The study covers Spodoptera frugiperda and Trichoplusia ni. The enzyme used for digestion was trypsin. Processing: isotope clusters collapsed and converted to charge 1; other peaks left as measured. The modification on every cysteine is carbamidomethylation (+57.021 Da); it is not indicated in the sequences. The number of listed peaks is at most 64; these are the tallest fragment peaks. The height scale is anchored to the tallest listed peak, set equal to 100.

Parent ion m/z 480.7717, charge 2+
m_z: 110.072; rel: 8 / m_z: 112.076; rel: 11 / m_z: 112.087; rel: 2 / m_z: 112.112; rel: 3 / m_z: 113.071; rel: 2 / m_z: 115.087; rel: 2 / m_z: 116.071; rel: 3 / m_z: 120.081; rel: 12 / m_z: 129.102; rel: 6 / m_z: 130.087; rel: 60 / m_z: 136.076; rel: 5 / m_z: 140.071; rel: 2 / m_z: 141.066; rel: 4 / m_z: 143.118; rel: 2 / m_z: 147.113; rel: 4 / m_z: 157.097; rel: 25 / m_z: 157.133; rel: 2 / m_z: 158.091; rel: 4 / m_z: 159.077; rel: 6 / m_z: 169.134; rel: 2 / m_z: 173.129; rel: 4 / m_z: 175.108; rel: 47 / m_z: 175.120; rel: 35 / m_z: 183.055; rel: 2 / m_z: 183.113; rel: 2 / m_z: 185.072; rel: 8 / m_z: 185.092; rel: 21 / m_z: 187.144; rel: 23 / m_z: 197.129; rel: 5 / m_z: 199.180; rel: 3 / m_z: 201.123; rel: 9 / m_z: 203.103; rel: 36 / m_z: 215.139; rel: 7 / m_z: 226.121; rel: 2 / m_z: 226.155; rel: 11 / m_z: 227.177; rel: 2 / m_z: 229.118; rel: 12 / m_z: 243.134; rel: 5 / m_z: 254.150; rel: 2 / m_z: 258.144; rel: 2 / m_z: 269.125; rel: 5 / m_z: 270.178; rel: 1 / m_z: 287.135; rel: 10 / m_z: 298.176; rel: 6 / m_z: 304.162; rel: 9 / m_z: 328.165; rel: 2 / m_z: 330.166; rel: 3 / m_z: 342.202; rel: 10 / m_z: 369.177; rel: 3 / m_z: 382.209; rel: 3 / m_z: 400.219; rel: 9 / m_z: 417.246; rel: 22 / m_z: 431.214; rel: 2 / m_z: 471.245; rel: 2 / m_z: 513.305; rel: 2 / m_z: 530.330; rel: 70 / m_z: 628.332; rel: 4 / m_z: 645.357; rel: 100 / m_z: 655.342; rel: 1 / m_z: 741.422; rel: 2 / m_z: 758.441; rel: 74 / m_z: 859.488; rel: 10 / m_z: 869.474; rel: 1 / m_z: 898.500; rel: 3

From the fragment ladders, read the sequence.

Neutral mass 959.529 Da (precursor m/z 480.7717, 2+).

For the y series, read from the C-terminus and start from water plus a proton (19.018):
y1 175.120: +156.102 = R
y2 304.162: +129.042 = E
y3 417.246: +113.084 = L/I
y4 530.330: +113.084 = L/I
y5 645.357: +115.027 = D
y6 758.441: +113.084 = L/I
y7 859.488: +101.047 = T
What is left from the last y ion to MH+: 101.05 = T

From the N-terminus, the b series, with one proton (1.007) as its origin:
b2 203.103: +202.096 = tentatively A + M, or T + T, order unknown
b4 431.214: +228.111 = tentatively D + L/I, or E + V, or M + P, order unknown

The matched sequence, TTIDILER, has a theoretical mass of 959.529 Da. Note that the steps do not separate L from I.

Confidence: 99%
Identified fragments: 645.357 is y5, 758.441 is y6, 530.330 is y4, 175.108 is a2, 203.103 is b2, 175.120 is y1, 187.144 is int. TI-28, 417.246 is y3, 185.092 is b2-18, 229.118 is int. ID, 859.488 is y7, 287.135 is y2-17, 342.202 is int. IDI, 304.162 is y2, 201.123 is int. ID-28, 400.219 is y3-17, 215.139 is int. TI, 298.176 is b3-18, 243.134 is int. LE, 197.129 is int. TI-18, 628.332 is y5-17, 158.091 is y1-17, 330.166 is int. TID, 199.180 is int. IL-28, 431.214 is b4, 471.245 is int. DILE, 227.177 is int. IL, 741.422 is y6-17, 112.087 is imm. R-17, 513.305 is y4-17